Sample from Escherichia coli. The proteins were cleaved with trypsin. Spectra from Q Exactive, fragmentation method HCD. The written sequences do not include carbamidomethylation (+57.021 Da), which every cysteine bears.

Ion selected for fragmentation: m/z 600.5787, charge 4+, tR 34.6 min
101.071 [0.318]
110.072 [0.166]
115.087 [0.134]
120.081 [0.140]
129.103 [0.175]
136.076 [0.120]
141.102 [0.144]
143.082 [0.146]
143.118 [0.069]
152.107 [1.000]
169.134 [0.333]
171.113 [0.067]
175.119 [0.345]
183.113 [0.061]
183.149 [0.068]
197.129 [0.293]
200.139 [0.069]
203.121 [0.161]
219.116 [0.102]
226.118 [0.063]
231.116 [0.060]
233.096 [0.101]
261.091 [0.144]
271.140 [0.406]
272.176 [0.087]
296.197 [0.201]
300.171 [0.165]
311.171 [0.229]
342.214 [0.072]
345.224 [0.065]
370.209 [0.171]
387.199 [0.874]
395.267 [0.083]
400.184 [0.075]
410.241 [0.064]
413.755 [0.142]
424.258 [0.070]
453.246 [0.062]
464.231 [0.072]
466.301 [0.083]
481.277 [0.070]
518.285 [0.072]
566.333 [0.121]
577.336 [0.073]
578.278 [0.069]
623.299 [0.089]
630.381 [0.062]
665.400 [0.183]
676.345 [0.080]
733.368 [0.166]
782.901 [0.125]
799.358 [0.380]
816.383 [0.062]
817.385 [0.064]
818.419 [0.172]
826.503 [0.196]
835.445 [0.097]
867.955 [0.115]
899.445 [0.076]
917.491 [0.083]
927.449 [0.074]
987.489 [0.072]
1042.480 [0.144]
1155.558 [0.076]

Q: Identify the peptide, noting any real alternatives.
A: AAQVPVVVAVNK(cr)IDKPEADPDR
Assignment confidence: high
Not ruled out: n/a

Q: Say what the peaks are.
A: 101.071 (Imm-Q) | 115.087 (a2) | 143.082 (b2) | 143.118 (int(VA-CO)) | 169.134 (int(VP-CO)) | 171.113 (int(VA)) | 175.119 (y1) | 197.129 (int(VP)) | 271.140 (b3) | 296.197 (int(VPV)) | 311.171 (int(NK(cr))) | 342.214 (a4) | 370.209 (b4) | 387.199 (y3) | 395.267 (int(VPVV)) | 400.184 (y7^2) | 410.241 (int(VNK(cr))) | 424.258 (int(NK(cr)I)) | 464.231 (y8^2) | 466.301 (int(PVVVA)) | 481.277 (int(AVNK(cr))) | 566.333 (b6) | 665.400 (b7) | 676.345 (y11^2) | 733.368 (y12^2) | 782.901 (y13^2) | 799.358 (y7) | 818.419 (y14^2) | 867.955 (y15^2) | 917.491 (y16^2) | 927.449 (y8) | 1042.480 (y9) | 1155.558 (y10)